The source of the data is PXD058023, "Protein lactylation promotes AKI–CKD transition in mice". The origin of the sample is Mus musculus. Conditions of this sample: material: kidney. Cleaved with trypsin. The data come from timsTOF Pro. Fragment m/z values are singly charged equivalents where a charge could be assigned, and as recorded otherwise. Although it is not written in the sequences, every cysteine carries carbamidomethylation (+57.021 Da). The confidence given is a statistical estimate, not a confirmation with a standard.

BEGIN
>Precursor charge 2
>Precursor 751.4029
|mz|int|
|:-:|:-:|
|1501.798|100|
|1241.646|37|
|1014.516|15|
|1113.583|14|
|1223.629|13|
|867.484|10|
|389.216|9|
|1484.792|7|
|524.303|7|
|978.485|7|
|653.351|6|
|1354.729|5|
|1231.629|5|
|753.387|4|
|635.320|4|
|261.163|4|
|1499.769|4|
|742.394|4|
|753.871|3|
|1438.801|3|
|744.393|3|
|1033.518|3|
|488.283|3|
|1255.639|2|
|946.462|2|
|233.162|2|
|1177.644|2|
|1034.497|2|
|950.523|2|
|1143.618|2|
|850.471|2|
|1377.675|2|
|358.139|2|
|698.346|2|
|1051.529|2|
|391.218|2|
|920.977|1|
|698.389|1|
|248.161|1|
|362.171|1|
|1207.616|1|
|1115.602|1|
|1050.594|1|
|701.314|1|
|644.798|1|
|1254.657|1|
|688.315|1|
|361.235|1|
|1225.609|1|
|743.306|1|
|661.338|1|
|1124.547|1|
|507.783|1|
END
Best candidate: FIQVM(ox)K(hib)EYLTK 90%
Modified residues: oxidation on M5 and hydroxyisobutyrylation on K6; Formula: C70H112N14O20S; Calculated mass: 1500.7898 Da; Error: +1.0 ppm; Cleavages seen: 8 of 10; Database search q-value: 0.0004; Termini: one end was not made by the enzyme
Fragment matches:
* 1501.798 = precursor
* 1241.646 = y9
* 1014.516 = y7
* 1113.583 = y8
* 1223.629 = y9-H2O
* 867.484 = y6
* 389.216 = b3
* 524.303 = y4
* 978.485 = b7
* 653.351 = y5
* 1354.729 = y10
* 635.320 = b5
* 261.163 = b2
* 742.394 = precursor-H2O^2
* 488.283 = b4
* 233.162 = a2
* 1177.644 = y9-CH4SO
* 950.523 = y7-CH4SO
* 248.161 = y2
* 362.171 = int. M(ox)K(hib)
* 1254.657 = b9
* 1124.547 = b8-NH3